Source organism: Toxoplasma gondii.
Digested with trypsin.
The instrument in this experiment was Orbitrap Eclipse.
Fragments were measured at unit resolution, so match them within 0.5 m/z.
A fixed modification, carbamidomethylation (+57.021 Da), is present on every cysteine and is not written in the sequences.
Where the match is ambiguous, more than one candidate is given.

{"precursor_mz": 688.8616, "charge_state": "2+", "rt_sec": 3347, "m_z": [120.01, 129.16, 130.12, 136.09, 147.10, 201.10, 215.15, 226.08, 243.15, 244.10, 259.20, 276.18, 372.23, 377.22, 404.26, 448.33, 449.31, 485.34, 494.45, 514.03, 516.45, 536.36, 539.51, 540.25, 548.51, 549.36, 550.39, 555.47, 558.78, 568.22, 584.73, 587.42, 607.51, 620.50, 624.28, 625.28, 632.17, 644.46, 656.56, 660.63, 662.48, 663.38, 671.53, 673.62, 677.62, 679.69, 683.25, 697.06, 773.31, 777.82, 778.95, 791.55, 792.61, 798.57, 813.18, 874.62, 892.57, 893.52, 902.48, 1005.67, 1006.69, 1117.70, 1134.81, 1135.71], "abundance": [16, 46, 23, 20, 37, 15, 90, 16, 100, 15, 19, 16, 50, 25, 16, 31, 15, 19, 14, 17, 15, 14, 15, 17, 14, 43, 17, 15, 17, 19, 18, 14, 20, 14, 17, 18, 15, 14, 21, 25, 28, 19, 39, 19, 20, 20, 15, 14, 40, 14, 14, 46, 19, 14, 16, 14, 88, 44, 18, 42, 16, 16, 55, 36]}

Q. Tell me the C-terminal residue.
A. Lysine, i.e. K.

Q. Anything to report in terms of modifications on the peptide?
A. Nope.

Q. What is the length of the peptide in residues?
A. It has 12 residues.

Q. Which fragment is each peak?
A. 147.10 [y1+ +K]; 276.18 [y2+ +E]; 377.22 [y3+ +T]; 448.33 [y4+ +A]; 549.36 [y5+ +T]; 662.48 [y6+ +L]; 791.55 [y7+ +E]; 892.57 [y8+ +T]; 1005.67 [y9+ +L]; 1134.81 [y10+ +E]; 243.15 [b2+ +LE]; 372.23 [b3+ +E]; 485.34 [b4+ +L]; 129.16 [y1-H2O+]; 259.20 [y2-NH3+]; 644.46 [y6-H2O+]; 215.15 [a2+]; 550.39 [y5+ M+1]; 792.61 [y7+ M+1]; 893.52 [y8+ M+1]; 1006.69 [y9+ M+1]; 1135.71 [y10+ M+1]

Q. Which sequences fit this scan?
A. LEELTELTATEK
How sure: firm
Lower-ranked matches: none in contention

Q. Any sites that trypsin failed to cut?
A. No site was missed.

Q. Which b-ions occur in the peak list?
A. b2, b3 and b4.

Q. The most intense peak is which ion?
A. Ion: b2+. m/z: 243.15. Corresponds to the first 2 residues (LE), charge 1+.

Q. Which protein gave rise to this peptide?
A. DEAD/DEAH box helicase family protein (TGME49_279330, A0A125YT38), residues 415 to 426.